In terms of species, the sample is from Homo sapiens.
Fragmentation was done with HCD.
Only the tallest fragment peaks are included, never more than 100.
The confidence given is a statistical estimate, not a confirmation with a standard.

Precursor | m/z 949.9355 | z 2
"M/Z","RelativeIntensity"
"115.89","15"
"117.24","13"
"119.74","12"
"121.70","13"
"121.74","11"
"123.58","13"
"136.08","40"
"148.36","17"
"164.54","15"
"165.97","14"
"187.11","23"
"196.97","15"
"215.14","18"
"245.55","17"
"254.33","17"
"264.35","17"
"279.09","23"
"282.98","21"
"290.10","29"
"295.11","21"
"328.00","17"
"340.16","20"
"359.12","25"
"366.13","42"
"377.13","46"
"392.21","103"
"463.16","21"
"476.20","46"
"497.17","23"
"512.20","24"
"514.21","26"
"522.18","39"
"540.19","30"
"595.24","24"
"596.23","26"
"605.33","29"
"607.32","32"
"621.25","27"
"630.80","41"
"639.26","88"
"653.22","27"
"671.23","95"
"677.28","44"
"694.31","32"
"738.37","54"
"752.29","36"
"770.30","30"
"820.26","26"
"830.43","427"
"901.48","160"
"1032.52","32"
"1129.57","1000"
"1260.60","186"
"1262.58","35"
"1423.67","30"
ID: VSSSDYMPMAPQNVSASK
Confidence: almost certain, 99%
Modifications: none
Chemical formula: C79H127N21O29S2
Bonds covered: 9 of 17
Protein match: Insulin receptor substrate 4 (IRS4, O14654)
Location: 712-729
Observed mass: 1897.856 Da
Annotation: 136.08 is Imm-Y, 187.11 is b2, 290.10 is SSD internal, 340.16 is PQN internal, 366.13 is SDY internal, 377.13 is SSSD internal, 392.21 is y4, 476.20 is b5, 497.17 is SDYM internal, 605.33 is y6, 621.25 is b6-H2O, 630.80 is y12++, 639.26 is b6, 752.29 is b7-H2O, 770.30 is b7, 830.43 is y8, 901.48 is y9, 1032.52 is y10, 1129.57 is y11, 1260.60 is y12, 1423.67 is y13